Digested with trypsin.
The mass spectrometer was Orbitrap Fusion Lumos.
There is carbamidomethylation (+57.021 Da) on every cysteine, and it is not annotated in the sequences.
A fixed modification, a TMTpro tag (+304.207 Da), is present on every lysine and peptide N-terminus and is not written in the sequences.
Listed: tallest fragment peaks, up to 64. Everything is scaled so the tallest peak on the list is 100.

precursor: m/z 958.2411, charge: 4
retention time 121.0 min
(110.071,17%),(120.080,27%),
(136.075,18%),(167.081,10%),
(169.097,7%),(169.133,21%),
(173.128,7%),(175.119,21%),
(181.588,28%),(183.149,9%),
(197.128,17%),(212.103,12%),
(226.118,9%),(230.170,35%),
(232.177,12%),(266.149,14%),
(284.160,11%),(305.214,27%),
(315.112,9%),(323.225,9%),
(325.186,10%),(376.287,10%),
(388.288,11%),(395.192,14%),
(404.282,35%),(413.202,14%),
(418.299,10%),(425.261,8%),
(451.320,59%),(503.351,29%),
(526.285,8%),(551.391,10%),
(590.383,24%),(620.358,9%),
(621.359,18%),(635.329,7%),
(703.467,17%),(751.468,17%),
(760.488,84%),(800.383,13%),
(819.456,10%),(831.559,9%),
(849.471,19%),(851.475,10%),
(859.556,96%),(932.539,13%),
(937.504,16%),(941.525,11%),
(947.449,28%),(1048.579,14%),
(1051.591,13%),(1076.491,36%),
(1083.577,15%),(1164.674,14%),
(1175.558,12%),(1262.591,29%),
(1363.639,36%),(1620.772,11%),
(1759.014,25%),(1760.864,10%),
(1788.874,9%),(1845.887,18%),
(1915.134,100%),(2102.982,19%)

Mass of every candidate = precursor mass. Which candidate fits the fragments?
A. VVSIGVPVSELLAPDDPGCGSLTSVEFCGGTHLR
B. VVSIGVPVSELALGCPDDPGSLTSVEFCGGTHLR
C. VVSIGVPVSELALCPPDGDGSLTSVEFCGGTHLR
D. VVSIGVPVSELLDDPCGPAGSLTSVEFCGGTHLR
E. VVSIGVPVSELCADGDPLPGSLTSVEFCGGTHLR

It's D: VVSIGVPVSELLDDPCGPAGSLTSVEFCGGTHLR. For the b and y ions, the match counts are 15 for A, 15 for B, 15 for C, 18 for D and 15 for E.

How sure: confident
Interpreted peaks: 859.556: b6, 760.488: b5, 1076.491: y9, 1363.639: y12, 404.282: b1, 1262.591: y11, 503.351: b2, 947.449: y8, 120.080: imm(F), 305.214: tag ion, 590.383: b3, 175.119: y1, 169.133: internal VP-CO, 2102.982: y20, 1845.887: y18, 110.071: imm(H), 197.128: internal VP, 703.467: b4, 266.149: internal PVS-H2O, 413.202: internal PVSE, 800.383: y7, 1175.558: y10, 284.160: internal PVS, 1620.772: y15, 376.287: a1, 831.559: a6, 226.118: internal GPA, 315.112: internal PCG, 1788.874: y17, 526.285: internal PVSEL, 425.261: y3, 169.097: internal PA